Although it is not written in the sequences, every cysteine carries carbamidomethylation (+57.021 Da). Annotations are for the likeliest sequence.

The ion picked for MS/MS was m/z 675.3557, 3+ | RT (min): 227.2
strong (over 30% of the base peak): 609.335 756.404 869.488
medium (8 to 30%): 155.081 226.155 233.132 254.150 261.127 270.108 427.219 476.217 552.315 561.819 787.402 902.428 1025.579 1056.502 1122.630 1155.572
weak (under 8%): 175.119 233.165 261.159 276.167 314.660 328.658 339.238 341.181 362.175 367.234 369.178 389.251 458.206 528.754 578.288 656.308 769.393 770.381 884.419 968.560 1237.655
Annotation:
- 175.119: y1 +R
- 276.167: y2 +T
- 389.251: y3 +L
- 552.315: y4 +Y
- 609.335: y5 +G
- 756.404: y6 +F
- 869.488: y7 +I
- 968.560: y8 +V
- 1025.579: y9 +G
- 1122.630: y10 +P
- 561.819: y10^2
- 1237.655: y11 +D
- 261.127: b2 +M(ox)I
- 362.175: b3 +T
- 476.217: b4 +N
- 787.402: b7 +PTL
- 902.428: b8 +D
- 1056.502: b10 +PG
- 1155.572: b11 +V
- 458.206: b4-H2O
- 656.308: b6-H2O
- 769.393: b7-H2O
- 770.381: b7-NH3
- 884.419: b8-H2O
- 233.132: a2
- 155.081: internal PG
- 233.165: internal IF-CO
- 254.150: internal PGV
- 261.159: internal IF
- 270.108: internal DPG
- 367.234: internal PGVI
- 369.178: internal DPGV
- 427.219: internal PTLD
Best hit: M(ox)ITNPTLDPGVIFGYLTR, probability 99%
PTMs: oxidation on M1; Chemical formula: C92H146N22O27S; Precursor error: +0.2 ppm; Matched intensity: 93%; Backbone bonds with an ion: 14 of 17; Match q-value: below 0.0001; Observed mass: 2023.045 Da

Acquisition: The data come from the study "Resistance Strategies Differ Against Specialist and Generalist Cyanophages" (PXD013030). The peptides result from digestion with trypsin. Spectra from Q Exactive, fragmentation method HCD.